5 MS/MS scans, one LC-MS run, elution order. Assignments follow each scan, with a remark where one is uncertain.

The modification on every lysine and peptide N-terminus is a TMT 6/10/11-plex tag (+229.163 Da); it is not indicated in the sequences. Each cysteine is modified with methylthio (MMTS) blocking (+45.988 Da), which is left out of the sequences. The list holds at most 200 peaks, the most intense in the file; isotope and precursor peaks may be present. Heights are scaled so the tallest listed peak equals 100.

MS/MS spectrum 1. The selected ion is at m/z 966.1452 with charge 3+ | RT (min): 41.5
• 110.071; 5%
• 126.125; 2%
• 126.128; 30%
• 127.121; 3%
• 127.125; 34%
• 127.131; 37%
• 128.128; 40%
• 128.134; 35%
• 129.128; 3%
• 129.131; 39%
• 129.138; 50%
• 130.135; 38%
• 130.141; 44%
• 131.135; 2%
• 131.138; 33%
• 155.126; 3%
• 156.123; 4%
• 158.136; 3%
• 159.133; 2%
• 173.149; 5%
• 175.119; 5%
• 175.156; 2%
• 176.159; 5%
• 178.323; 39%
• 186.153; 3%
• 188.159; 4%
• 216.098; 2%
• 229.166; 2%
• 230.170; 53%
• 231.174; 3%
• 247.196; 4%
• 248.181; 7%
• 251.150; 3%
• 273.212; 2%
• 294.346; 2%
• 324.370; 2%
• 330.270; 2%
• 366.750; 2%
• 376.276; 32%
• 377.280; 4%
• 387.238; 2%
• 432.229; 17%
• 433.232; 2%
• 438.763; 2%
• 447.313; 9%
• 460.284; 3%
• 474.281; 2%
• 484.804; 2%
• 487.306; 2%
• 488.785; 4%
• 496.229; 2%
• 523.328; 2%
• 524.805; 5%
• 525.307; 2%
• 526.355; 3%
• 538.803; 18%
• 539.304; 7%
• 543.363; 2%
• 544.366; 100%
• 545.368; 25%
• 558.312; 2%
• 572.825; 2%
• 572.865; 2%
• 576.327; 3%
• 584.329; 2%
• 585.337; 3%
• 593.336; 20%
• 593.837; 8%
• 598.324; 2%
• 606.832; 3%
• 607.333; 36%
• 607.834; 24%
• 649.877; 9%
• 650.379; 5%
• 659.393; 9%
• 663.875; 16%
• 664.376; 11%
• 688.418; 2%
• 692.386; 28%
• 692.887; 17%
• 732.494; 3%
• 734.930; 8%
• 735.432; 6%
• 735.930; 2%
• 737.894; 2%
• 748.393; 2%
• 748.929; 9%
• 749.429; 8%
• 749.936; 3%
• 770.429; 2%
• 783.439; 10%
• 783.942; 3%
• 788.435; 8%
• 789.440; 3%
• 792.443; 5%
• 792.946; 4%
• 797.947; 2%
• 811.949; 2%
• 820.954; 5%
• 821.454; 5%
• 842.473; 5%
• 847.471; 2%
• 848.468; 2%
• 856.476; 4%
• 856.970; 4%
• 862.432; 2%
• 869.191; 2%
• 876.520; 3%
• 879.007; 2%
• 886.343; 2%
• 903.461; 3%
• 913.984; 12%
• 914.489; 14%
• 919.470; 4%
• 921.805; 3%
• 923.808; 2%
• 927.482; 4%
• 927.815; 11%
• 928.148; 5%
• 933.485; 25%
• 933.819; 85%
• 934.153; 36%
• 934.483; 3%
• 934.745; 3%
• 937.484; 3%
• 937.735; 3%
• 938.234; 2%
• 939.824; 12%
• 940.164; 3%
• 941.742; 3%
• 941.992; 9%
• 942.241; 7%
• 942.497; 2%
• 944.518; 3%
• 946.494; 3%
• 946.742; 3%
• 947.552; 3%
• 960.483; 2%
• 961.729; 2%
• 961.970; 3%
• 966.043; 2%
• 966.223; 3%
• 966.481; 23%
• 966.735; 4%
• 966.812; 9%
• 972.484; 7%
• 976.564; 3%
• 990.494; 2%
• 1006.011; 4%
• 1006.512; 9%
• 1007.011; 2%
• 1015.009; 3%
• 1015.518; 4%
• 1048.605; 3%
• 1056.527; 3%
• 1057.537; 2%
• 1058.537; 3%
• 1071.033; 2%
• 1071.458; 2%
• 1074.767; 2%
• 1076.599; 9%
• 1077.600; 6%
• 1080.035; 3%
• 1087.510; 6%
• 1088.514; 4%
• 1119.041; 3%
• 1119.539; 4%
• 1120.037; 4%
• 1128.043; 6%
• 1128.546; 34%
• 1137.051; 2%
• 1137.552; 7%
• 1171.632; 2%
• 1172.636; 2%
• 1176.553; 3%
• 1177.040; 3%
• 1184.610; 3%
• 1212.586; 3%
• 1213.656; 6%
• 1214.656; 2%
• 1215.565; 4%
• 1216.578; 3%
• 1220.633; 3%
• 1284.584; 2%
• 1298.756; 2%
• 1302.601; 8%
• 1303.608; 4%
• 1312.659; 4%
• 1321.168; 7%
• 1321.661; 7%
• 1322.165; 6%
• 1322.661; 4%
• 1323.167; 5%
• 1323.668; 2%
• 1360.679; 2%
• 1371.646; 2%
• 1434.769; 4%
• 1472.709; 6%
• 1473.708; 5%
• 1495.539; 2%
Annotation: y1 +K = 376.28; y2 +A = 447.31; y3 +P = 544.37; y4 +D = 659.39; y5 +E = 788.44; y6 +D = 903.46; y7 +S = 990.49; y9 +AD = 1176.55; b2 +SN[Deamidated] = 432.23; b4 +SK = 876.52; b4++ = 438.76; b5 +A = 947.55; b5++ = 474.28; b6 +E = 1076.60; b6++ = 538.80; b7 +H = 1213.66; b7++ = 607.33; b8++ +L = 663.88; b9++ +G = 692.39; b10++ +L = 748.93; b18++ = 1177.04; y3-H2O = 526.36; y5-H2O = 770.43; y7-H2O = 972.48; y8-H2O = 1087.51; y10-H2O = 1215.57; y11-H3PO4 = 1302.60; y13-H3PO4 = 1472.71; y17-H3PO4++ = 961.97; b7-H2O++ = 598.32; b11-H3PO4++ = 783.44; b12-H3PO4++ = 811.95; b13-H3PO4++ = 847.47; b16-H3PO4++ = 1006.01; b18-H3PO4++ = 1128.04; a6 = 1048.61; precursor-H3PO4+++ = 933.49; int. HL = 251.15; imm(H) = 110.07; whole tag = 230.17; reporter ion = 126.13; reporter ion = 126.13; reporter ion = 127.12; reporter ion = 127.13; reporter ion = 127.13; reporter ion = 128.13; reporter ion = 128.13; reporter ion = 129.13; reporter ion = 129.13; reporter ion = 129.14; reporter ion = 130.14; reporter ion = 130.14; reporter ion = 131.14; reporter ion = 131.14; whole tag 13C = 231.17; y1 13C = 377.28; b2 13C = 433.23; b6++ 13C = 539.30; y3 13C = 545.37; b7++ 13C = 607.83; b8++ 13C = 664.38; b9++ 13C = 692.89; b10++ 13C = 749.43; b10++ 13C2 = 749.94; b11-H3PO4++ 13C = 783.94; y5 13C = 789.44; b16-H3PO4++ 13C = 1006.51; b16-H3PO4++ 13C2 = 1007.01; b6 13C = 1077.60; y8-H2O 13C = 1088.51; b7 13C = 1214.66; y10-H2O 13C = 1216.58; y11-H3PO4 13C = 1303.61; y13-H3PO4 13C = 1473.71
Putative peptide: SN[Deamidated]SKAEHLGLS[Phospho]GADSDEDPAK, probability 90%
Formula: C110[13C]12H198N28[15N]3O47P | Neutral mass: 2895.414 Da

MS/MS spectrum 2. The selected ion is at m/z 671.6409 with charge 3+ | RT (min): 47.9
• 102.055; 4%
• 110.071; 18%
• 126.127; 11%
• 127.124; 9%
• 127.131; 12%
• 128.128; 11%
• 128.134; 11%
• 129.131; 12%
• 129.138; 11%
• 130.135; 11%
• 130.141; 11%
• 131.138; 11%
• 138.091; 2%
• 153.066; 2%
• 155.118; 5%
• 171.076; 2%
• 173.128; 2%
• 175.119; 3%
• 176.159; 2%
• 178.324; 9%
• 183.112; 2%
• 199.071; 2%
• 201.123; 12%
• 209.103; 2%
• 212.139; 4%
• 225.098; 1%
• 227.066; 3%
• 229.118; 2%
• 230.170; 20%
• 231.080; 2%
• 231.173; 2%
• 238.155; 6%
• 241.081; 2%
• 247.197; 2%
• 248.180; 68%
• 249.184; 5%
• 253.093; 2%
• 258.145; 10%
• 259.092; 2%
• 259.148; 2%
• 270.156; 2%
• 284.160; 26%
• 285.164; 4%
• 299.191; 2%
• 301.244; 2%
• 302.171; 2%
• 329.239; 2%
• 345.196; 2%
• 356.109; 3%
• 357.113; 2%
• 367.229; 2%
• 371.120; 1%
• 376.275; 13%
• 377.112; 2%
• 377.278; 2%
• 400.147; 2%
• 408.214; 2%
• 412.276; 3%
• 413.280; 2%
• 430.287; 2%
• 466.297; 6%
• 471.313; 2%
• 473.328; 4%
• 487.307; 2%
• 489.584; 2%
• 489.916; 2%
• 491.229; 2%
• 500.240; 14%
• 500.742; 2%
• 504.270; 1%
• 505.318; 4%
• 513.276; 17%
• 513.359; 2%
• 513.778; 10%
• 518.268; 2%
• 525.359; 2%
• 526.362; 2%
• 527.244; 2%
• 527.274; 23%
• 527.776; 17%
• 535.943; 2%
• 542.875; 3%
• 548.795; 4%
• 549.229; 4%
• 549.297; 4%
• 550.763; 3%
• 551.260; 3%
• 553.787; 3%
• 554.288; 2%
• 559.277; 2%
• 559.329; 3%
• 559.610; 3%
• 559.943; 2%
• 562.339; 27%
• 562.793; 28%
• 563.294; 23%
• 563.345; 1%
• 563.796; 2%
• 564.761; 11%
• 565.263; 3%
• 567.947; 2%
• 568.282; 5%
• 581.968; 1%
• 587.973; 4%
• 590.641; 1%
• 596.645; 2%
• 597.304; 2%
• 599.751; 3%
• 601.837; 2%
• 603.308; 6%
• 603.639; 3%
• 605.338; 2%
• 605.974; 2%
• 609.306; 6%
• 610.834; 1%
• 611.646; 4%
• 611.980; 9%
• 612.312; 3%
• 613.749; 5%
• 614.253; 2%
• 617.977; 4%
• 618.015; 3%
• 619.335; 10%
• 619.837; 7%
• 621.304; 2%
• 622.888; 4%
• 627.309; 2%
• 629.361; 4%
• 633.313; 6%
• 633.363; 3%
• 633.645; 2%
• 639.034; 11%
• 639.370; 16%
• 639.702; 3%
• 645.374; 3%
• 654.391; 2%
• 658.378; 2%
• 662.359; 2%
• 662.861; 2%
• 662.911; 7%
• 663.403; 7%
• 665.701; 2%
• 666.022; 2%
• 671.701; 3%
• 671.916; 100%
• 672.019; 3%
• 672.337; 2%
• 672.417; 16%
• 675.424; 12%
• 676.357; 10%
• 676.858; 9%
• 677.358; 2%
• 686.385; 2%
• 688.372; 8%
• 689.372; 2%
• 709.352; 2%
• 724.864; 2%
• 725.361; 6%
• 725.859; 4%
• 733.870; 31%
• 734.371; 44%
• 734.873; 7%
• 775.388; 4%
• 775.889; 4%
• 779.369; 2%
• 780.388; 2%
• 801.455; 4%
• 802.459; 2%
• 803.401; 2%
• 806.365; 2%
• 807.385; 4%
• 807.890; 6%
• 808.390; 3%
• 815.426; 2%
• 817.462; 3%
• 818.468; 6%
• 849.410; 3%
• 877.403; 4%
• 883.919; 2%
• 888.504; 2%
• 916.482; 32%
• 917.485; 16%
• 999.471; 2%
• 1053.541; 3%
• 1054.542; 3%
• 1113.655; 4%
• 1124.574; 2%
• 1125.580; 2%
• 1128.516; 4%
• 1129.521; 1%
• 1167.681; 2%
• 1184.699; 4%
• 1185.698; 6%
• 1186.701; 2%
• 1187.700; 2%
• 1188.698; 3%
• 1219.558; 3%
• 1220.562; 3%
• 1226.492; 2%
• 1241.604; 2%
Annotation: y3 +TS[Phospho]I = 400.15; b2 +IS = 430.29; b3 +E = 559.33; b4 +E = 688.37; b5 +L = 801.46; b6 +D = 916.48; b7 +H = 1053.54; b7++ = 527.27; b8 +A = 1124.57; b8++ = 562.79; b9++ +L = 619.34; b10++ +N = 676.36; b11++ +D = 733.87; b12++ +M[Oxidation] = 807.39; y2-H3PO4 = 201.12; y3-H3PO4 = 302.17; b2-H2O = 412.28; b7-H2O++ = 518.27; b8-H2O++ = 553.79; b11-H2O++ = 724.86; b11-NH3++ = 725.36; int. NDM[Oxidation] = 377.11; imm(E) = 102.06; imm(H) = 110.07; whole tag = 230.17; reporter ion = 126.13; reporter ion = 127.12; reporter ion = 127.13; reporter ion = 128.13; reporter ion = 128.13; reporter ion = 129.13; reporter ion = 129.14; reporter ion = 130.14; reporter ion = 130.14; reporter ion = 131.14; whole tag 13C = 231.17; b2-H2O 13C = 413.28; b7++ 13C = 527.78; b8-H2O++ 13C = 554.29; b8++ 13C = 563.29; b8++ 13C2 = 563.80; b9++ 13C = 619.84; b10++ 13C = 676.86; b10++ 13C2 = 677.36; b4 13C = 689.37; b11-NH3++ 13C = 725.86; b11++ 13C = 734.37; b11++ 13C2 = 734.87; b5 13C = 802.46; b12++ 13C = 807.89; b12++ 13C2 = 808.39; b6 13C = 917.49; b7 13C = 1054.54; b8 13C = 1125.58
Putative peptide: ISEELDHALNDM[Oxidation]TS[Phospho]I, probability 85% / ISEELDHALNDM[Oxidation]T[Phospho]SI, probability 15%
Formula: C78[13C]4H135N19[15N]O34PS | Neutral mass: 2011.901 Da | Peptide ends: one end was not made by the enzyme

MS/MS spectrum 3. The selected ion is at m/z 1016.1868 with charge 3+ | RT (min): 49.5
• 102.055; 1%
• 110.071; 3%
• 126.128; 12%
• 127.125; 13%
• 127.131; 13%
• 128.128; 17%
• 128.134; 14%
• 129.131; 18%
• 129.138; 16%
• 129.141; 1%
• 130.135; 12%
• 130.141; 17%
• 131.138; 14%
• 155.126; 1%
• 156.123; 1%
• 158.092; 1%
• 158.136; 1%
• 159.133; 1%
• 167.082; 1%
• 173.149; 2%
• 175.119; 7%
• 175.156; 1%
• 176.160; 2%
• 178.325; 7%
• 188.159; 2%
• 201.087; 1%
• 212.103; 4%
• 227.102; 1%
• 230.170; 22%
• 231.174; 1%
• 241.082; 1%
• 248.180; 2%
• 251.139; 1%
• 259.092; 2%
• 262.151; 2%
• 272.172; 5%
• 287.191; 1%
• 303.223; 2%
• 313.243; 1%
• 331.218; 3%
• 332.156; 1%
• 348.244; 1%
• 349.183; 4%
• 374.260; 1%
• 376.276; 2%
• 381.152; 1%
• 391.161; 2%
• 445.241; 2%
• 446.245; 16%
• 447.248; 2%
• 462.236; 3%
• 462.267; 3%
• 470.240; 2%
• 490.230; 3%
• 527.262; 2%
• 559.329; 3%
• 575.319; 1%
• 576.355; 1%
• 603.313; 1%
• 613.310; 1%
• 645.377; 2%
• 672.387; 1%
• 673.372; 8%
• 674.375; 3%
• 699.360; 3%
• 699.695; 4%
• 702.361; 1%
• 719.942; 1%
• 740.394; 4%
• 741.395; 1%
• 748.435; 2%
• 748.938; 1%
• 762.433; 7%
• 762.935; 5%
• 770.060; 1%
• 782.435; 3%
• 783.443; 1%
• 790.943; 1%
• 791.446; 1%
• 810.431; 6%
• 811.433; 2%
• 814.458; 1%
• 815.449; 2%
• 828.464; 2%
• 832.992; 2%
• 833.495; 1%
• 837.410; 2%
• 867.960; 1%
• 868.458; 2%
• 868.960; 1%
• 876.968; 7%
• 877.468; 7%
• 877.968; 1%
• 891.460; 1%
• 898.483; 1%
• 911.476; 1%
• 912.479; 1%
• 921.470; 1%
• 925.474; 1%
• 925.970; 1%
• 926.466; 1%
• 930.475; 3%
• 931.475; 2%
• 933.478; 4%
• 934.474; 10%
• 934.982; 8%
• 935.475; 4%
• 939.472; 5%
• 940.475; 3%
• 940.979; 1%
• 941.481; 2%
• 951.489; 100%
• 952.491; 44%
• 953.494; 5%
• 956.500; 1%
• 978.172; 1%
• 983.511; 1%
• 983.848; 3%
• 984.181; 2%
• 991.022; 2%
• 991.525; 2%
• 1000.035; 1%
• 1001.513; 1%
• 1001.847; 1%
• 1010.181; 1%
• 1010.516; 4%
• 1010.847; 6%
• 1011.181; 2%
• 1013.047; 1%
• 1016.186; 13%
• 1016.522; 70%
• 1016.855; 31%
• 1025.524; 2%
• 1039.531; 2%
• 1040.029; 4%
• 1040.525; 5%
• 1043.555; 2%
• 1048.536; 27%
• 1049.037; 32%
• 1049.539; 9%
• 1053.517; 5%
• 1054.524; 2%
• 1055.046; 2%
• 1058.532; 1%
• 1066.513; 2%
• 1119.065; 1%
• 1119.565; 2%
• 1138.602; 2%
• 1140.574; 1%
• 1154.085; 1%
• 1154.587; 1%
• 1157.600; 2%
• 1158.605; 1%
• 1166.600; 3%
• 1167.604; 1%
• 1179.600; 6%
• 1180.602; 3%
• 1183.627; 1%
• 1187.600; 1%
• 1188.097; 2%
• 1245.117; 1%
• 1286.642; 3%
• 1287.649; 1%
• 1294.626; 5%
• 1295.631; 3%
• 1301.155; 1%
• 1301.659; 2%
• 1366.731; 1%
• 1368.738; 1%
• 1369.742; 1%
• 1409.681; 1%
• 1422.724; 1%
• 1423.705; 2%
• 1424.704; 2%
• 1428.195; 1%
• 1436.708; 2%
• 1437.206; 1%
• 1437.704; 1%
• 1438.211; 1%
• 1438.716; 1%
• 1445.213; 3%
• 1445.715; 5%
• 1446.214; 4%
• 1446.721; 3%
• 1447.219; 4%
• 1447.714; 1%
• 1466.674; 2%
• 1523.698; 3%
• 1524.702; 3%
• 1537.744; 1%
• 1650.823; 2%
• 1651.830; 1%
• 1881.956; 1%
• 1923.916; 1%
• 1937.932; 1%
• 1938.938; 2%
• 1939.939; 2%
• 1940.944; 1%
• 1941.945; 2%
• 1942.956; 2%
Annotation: -
Putative peptide: no confident match
Neutral mass: 3045.539 Da

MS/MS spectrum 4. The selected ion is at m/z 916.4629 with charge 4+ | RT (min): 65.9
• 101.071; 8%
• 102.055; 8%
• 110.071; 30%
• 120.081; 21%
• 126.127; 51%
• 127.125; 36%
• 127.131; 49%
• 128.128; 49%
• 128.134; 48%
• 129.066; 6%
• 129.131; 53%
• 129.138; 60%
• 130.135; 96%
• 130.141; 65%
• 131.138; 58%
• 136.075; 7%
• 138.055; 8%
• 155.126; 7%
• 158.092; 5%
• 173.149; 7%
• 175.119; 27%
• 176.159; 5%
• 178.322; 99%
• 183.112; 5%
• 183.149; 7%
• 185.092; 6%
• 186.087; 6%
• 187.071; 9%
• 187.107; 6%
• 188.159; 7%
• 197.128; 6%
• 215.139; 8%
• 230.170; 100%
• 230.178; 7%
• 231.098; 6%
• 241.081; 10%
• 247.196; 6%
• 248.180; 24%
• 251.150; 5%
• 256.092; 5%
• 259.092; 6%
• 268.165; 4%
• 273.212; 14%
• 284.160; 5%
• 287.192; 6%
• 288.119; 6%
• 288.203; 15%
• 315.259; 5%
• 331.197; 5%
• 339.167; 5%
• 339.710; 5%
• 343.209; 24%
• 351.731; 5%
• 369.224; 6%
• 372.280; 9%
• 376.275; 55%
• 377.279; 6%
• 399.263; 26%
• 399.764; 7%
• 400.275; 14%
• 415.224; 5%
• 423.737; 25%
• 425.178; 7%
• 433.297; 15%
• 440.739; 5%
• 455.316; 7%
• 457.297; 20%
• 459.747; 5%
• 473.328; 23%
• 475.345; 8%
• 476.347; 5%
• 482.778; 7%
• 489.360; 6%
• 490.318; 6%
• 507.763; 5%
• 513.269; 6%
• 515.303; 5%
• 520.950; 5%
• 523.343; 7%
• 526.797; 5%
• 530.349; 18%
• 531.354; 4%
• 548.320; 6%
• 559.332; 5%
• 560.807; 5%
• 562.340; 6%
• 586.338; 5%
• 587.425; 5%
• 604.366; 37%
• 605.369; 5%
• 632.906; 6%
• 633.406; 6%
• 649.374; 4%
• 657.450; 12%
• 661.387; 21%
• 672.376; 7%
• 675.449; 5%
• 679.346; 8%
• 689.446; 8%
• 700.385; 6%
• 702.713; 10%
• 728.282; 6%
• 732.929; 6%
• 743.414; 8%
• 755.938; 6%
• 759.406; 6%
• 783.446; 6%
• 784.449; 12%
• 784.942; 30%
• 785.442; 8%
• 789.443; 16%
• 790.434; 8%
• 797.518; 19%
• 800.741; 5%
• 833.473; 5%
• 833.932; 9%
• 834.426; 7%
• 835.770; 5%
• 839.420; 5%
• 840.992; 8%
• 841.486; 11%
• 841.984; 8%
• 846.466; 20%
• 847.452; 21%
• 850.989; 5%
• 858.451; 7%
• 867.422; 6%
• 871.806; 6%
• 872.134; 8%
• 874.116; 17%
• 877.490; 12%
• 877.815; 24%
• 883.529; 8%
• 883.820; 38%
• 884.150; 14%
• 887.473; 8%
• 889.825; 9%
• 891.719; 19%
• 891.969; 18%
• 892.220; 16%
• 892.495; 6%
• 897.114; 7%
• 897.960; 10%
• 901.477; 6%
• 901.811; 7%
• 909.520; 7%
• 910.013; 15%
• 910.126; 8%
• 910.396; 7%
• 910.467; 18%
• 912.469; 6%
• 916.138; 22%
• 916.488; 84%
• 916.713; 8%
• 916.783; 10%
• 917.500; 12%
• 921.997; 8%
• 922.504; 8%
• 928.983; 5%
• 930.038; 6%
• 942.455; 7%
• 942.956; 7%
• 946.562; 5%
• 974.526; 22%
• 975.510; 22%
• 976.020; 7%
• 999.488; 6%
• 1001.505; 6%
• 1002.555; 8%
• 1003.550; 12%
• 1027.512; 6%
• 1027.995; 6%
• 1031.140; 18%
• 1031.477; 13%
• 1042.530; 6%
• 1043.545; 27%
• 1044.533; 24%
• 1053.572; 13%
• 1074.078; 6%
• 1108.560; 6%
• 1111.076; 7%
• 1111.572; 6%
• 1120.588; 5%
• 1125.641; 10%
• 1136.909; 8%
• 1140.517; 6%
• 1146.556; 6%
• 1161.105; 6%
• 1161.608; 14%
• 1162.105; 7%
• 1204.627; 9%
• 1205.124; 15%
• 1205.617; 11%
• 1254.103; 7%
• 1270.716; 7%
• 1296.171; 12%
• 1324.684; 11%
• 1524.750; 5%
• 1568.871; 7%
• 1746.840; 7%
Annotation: y1 +R = 175.12; y3 +PA = 343.21; y5 +PK = 797.52; y5++ = 399.26; b1 +G = 287.19; b2 +I = 400.28; b3 +G = 457.30; b4 +F = 604.37; b5 +G = 661.39; b6 +Q = 789.44; b7 +G = 846.47; b9 +AG = 974.53; y1-NH3 = 158.09; y9-NH3 = 1270.72; y11-H2O++ = 755.94; y12-NH3 = 1568.87; y12-H2O++ = 784.45; y12-NH3++ = 784.94; y13-H2O++ = 840.99; y13-NH3++ = 841.49; y14-H2O++ = 909.52; y14-NH3++ = 910.01; y16-H2O++ = 1002.56; y17-NH3++ = 1053.57; y18-NH3++ = 1111.08; y19-H2O++ = 1161.11; y19-NH3++ = 1161.61; y20-H2O++ = 1204.63; y20-NH3++ = 1205.12; a2 = 372.28; int. GAG = 186.09; int. TGE = 288.12; int. TGEH = 425.18; imm(Q) = 101.07; imm(E) = 102.06; imm(H) = 110.07; imm(F) = 120.08; whole tag = 230.17; reporter ion = 126.13; reporter ion = 127.13; reporter ion = 127.13; reporter ion = 128.13; reporter ion = 128.13; reporter ion = 129.13; reporter ion = 129.14; reporter ion = 130.14; reporter ion = 130.14; reporter ion = 131.14; y5++ 13C = 399.76; b4 13C = 605.37; y12-NH3++ 13C = 785.44; y13-NH3++ 13C = 841.98; y18-NH3++ 13C = 1111.57; y19-NH3++ 13C = 1162.11; y20-NH3++ 13C = 1205.62
Putative peptide: GIGFGQGAGCLSTDTGEHLGLQFQQSPKPAR picked at isotope +1, probability 60% / GIGFGQGAGCLSTDTGEHLGLQ[Deamidated]FQQSPKPAR, probability 15%
Neutral mass: 3661.822 Da (M+1 peak)

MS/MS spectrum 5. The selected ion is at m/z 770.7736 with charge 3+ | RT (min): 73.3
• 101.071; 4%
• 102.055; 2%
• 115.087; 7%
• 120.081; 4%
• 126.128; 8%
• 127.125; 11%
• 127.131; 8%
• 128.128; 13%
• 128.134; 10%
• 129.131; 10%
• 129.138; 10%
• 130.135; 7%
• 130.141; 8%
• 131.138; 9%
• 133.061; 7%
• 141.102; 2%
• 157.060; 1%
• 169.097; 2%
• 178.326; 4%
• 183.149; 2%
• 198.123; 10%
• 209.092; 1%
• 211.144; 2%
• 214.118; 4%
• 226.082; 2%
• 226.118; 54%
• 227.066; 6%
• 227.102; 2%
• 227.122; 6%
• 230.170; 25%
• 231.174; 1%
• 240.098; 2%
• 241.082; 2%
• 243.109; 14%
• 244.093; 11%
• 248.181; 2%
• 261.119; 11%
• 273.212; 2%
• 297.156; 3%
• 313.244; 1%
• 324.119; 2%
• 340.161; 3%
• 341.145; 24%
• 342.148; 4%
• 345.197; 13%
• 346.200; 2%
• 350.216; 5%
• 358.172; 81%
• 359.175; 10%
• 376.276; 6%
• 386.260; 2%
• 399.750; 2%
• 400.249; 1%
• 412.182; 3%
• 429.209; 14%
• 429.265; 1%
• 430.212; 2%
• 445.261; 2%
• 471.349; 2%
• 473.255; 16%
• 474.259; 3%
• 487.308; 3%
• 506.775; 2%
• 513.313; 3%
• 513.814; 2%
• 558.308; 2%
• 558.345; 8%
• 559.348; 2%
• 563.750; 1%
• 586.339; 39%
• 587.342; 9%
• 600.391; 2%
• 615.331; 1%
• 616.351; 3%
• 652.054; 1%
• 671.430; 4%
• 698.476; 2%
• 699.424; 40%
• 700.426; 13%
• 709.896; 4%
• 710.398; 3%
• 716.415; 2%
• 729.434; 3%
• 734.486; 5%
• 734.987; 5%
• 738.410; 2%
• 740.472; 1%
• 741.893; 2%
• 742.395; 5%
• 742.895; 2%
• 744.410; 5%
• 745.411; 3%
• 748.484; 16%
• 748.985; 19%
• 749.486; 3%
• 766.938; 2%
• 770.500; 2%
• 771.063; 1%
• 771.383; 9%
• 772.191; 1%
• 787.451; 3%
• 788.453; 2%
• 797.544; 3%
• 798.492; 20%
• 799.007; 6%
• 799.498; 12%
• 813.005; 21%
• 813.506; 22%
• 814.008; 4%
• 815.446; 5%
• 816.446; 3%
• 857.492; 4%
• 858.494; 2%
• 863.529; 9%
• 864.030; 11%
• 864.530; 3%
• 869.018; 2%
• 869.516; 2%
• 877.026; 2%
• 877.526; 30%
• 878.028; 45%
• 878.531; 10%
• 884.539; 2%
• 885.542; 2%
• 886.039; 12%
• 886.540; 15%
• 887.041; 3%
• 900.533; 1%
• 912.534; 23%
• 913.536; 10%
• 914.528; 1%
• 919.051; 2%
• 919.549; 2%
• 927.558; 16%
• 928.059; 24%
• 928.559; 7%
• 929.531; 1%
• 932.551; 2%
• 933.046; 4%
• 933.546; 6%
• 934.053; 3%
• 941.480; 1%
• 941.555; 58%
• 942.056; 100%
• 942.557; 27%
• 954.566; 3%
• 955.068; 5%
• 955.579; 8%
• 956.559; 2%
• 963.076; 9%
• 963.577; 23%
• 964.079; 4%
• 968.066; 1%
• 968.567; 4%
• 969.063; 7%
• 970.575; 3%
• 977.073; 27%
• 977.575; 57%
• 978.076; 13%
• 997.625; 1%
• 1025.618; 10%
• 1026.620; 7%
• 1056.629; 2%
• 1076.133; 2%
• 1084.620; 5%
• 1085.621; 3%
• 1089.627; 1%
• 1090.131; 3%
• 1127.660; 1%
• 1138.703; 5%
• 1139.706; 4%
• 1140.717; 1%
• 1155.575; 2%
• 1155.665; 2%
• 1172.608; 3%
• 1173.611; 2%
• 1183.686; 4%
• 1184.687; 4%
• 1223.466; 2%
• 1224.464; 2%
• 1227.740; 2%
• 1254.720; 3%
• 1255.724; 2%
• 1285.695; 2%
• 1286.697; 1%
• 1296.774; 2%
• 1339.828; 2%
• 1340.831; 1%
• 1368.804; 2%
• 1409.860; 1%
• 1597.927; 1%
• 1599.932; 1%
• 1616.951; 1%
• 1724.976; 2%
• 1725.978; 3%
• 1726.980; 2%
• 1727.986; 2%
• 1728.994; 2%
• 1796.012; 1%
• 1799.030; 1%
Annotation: y1 +N = 133.06; y2 +Q = 261.12; y3 +P = 358.17; y4 +A = 429.21; y8 = 1172.61; y9 +L = 1285.70; y13 = 1724.98; b1 +D = 345.20; b2 +Q = 473.26; b3 +L = 586.34; b4 +I = 699.42; b5 +V = 798.49; b6 +N = 912.53; b7 +L = 1025.62; b8 +L = 1138.70; b9++ +K = 748.48; b10++ +E = 813.01; b11++ +E = 877.53; b12++ +Q = 941.56; b13++ +A = 977.07; b15++ +PQ = 1089.63; y2-H2O = 243.11; y2-NH3 = 244.09; y3-H2O = 340.16; y3-NH3 = 341.15; y4-NH3 = 412.18; y8-NH3 = 1155.58; b11-NH3++ = 869.02; b12-H2O++ = 932.55; b12-NH3++ = 933.05; b13-H2O++ = 968.07; b13-NH3++ = 968.57; a2 = 445.26; a3 = 558.35; a4 = 671.43; a5 = 770.50; a6 = 884.54; a7 = 997.63; int. AP-CO = 141.10; int. AP = 169.10; int. PQ-CO = 198.12; int. VN = 214.12; int. PQ = 226.12; int. QAP = 297.16; int. LK = 471.35; int. KE = 487.31; int. LKE = 600.39; int. KEE = 616.35; int. NLLK = 698.48; int. LKEE = 729.43; int. KEEQ = 744.41; imm(Q) = 101.07; imm(E) = 102.06; whole tag = 230.17; reporter ion = 126.13; reporter ion = 127.13; reporter ion = 127.13; reporter ion = 128.13; reporter ion = 128.13; reporter ion = 129.13; reporter ion = 129.14; reporter ion = 130.14; reporter ion = 130.14; reporter ion = 131.14; int. PQ 13C = 227.12; whole tag 13C = 231.17; y3-NH3 13C = 342.15; b1 13C = 346.20; y3 13C = 359.18; y4 13C = 430.21; b2 13C = 474.26; a3 13C = 559.35; b3 13C = 587.34; b4 13C = 700.43; int. KEEQ 13C = 745.41; b9++ 13C = 748.99; b9++ 13C2 = 749.49; b5 13C = 799.50; b10++ 13C = 813.51; b10++ 13C2 = 814.01; b11-NH3++ 13C = 869.52; b11++ 13C = 878.03; b11++ 13C2 = 878.53; b6 13C = 913.54; b12-NH3++ 13C = 933.55; b12-NH3++ 13C2 = 934.05; b12++ 13C = 942.06; b12++ 13C2 = 942.56; b13-NH3++ 13C = 969.06; b13++ 13C = 977.58; b13++ 13C2 = 978.08; b7 13C = 1026.62; b15++ 13C = 1090.13; b8 13C = 1139.71; b8 13C2 = 1140.72; y8 13C = 1173.61; y9 13C = 1286.70; y13 13C = 1725.98; y13 13C2 = 1726.98; y13 13C3 = 1727.99
Putative peptide: DQLIVNLLKEEQAPQN, probability 99%
Formula: C96[13C]8H174N24[15N]2O32 | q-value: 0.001 | Neutral mass: 2309.299 Da | Peptide ends: one end was not made by the enzyme

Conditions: The sample material stems from Mus musculus. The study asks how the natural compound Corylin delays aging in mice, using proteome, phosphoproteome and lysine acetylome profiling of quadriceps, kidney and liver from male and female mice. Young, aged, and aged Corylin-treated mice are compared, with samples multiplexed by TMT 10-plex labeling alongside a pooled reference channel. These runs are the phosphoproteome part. Conditions of this sample: strain: C57BL/6J; material: quadriceps muscle; extract: TiO2 phosphopeptide enrichment (acetyl-lysine flow-through); sex: female; mixed groups: young, aged, aged + Corylin, pooled reference. Peptides were produced with trypsin as the protease. The instrument used was Orbitrap Fusion Lumos.